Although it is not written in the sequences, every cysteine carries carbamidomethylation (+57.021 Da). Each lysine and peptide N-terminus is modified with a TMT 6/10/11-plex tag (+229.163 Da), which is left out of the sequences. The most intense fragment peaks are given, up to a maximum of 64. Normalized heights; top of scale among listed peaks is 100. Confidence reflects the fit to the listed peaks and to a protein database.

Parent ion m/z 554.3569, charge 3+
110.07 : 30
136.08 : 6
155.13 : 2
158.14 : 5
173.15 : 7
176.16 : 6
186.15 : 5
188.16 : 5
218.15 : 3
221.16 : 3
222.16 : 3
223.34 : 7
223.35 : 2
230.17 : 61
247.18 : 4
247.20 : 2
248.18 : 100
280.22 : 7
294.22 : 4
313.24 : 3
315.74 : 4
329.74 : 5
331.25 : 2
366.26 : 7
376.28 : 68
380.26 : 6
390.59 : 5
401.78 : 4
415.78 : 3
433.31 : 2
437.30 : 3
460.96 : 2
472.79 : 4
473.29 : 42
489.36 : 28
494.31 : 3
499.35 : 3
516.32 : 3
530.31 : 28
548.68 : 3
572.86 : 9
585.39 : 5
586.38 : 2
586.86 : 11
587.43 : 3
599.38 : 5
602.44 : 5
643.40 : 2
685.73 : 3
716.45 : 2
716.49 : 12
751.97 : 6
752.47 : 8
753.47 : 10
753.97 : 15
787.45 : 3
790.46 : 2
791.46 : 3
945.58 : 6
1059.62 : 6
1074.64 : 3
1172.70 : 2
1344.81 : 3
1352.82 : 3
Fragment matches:
ion	m/z
y1	376.28
y2	489.36
y3	602.44
y4	716.49
y8	1074.64
b1	587.43
b1(2+)	294.22
b2(2+)	329.74
b3(2+)	380.26
b4(2+)	415.78
b5	945.58
b5(2+)	473.29
b6	1059.62
b6(2+)	530.31
b7	1172.70
b7(2+)	586.86
b8(2+)	643.40
precursor-NH3(3+)	548.68
tag ion	230.17
ID: KATADNLIK (very high, 99%)
Calculated mass: 1660.0492 Da | Intensity explained: 48% | Bonds covered: 8 of 8 | Precursor neutral mass: 1660.049 Da | Stretches of unproven order: none

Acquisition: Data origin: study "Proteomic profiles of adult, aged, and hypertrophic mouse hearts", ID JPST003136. The origin of the sample is Mus musculus. Sample details: strain: C57BL/6J; material: heart left ventricle. Proteins were cut into peptides with trypsin. Peptides were fragmented with HCD and the spectra were recorded on Q Exactive.